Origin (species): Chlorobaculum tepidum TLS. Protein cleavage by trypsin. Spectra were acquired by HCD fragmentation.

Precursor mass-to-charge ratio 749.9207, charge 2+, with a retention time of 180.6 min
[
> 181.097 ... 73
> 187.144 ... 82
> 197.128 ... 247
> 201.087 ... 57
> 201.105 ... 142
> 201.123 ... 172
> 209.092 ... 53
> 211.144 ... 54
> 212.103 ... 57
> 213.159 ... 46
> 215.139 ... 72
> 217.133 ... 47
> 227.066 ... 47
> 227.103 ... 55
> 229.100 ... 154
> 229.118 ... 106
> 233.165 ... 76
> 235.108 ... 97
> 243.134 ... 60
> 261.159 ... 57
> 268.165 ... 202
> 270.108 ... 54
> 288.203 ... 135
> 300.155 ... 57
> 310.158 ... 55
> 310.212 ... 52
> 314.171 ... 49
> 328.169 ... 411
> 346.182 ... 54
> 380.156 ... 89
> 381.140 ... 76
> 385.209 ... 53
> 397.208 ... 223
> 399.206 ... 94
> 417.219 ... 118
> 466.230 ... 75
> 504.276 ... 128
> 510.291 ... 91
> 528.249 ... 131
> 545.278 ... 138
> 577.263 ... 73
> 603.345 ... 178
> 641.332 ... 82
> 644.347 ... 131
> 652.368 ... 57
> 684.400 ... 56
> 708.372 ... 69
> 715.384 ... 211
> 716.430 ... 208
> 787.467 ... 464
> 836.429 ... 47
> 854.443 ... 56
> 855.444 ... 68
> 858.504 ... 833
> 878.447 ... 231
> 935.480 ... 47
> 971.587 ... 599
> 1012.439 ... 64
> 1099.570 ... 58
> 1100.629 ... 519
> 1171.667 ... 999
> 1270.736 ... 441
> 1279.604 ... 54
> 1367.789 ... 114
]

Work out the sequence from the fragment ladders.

The precursor appears at m/z 749.9207 with charge 2+; its neutral mass is 1497.827 Da.

y ions, from the C-terminus, starting at water plus a proton (19.018):
y2 288.203: +269.185 = tentatively L/I + R, order unknown
y4 504.276: +216.073 = tentatively D + T, or E + S, order unknown
y5 603.345: +99.069 = V
y6 716.430: +113.085 = L/I
y7 787.467: +71.037 = A
y8 858.504: +71.037 = A
y9 971.587: +113.083 = L/I
y10 1100.629: +129.042 = E
y11 1171.667: +71.038 = A
y12 1270.736: +99.069 = V
y13 1367.789: +97.053 = P
Subtracting the last y ion from MH+: 131.05 = M

b ions: N-terminus first, starting mass one proton (1.007):
b2 229.100: +228.093 = tentatively D + L/I, or E + V, or M + P, or N + N, order unknown
b3 328.169: +99.069 = V
b4 399.206: +71.037 = A
b5 528.249: +129.043 = E
b6 641.332: +113.083 = L/I

Combined: MPVAELAALV{216.073}{269.185}. These steps give only the mass of each gap. Any L could be I.

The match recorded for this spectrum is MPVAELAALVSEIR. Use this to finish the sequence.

SE weighs 216.075, for the gap of 216.073.
IR weighs 269.185, for the gap of 269.185.
Its calculated mass is 1497.823 Da, and the precursor gives 1497.827.

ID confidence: secure
Ions assigned: 197.128 = PV internal, 201.087 = AE internal, 201.105 = a2, 213.159 = LV internal, 215.139 = EL-CO internal, 229.100 = b2, 243.134 = EL internal, 268.165 = PVA internal, 288.203 = y2, 300.155 = VAE internal, 310.158 = b3-H2O, 314.171 = AEL internal, 328.169 = b3, 385.209 = AELA internal, 397.208 = PVAE internal, 399.206 = b4, 504.276 = y4, 510.291 = PVAEL internal, 528.249 = b5, 603.345 = y5, 641.332 = b6, 684.400 = y13²⁺, 716.430 = y6, 787.467 = y7, 858.504 = y8, 971.587 = y9, 1100.629 = y10, 1171.667 = y11, 1270.736 = y12, 1367.789 = y13